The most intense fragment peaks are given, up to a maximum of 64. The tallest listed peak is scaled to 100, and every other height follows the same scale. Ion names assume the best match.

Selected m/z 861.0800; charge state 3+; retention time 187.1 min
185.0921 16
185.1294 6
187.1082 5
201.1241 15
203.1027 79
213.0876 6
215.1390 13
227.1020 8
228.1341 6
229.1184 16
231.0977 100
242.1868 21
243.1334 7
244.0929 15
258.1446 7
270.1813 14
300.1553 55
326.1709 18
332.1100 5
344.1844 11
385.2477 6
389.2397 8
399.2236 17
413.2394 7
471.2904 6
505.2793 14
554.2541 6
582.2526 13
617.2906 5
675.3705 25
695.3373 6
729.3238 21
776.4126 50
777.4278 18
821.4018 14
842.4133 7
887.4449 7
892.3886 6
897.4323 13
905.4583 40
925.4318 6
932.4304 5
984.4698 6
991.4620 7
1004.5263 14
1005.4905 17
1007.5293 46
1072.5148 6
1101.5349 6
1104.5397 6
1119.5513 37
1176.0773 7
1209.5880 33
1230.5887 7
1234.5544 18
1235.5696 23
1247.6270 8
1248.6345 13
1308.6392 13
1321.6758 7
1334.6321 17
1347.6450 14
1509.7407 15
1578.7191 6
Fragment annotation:
mz,ion
201.1241,internal DL-CO
203.1027,a2
213.0876,b2-H2O
215.1390,internal IT
228.1341,internal VQ
229.1184,internal DL
231.0977,b2
243.1334,internal EI
244.0929,internal QD
258.1446,y2-H2O
326.1709,b3-H2O
332.1100,internal TDD
344.1844,b3
389.2397,y3
675.3705,y6
776.4126,y7
887.4449,y8-H2O
897.4323,y15++
905.4583,y8
925.4318,b8
1004.5263,y9
1072.5148,b9
1101.5349,y10-H2O
1119.5513,y10
1176.0773,y20++
1230.5887,y11-NH3
1235.5696,b10
1247.6270,y11
1334.6321,b11
1509.7407,y13
Leading candidate: TEITDDLHFYVQDVETGTQLEK
Probability correct: 0.99
Mods: none
Monoisotopic mass: 2580.2231 Da
Mass error: -1.9 ppm
Backbone bonds with an ion: 13 of 21
From protein: Staphylococcal nuclease domain-containing protein 1 (SND1, Q7KZF4)
Protein positions: 688-709
Stretches of unproven order: T1-E2, T4-L7, G17-Q19, L20-K22

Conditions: Source species: Homo sapiens. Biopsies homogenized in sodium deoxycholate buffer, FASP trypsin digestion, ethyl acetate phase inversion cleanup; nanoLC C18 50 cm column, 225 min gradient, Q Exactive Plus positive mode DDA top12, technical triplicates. Experimental condition: material: colon mucosa biopsy (sigmoid); clinical group: ulcerative colitis (non-inflamed tissue); method: nanoLC C18, Q Exactive Plus, positive DDA, label-free. Spectra were acquired by HCD fragmentation.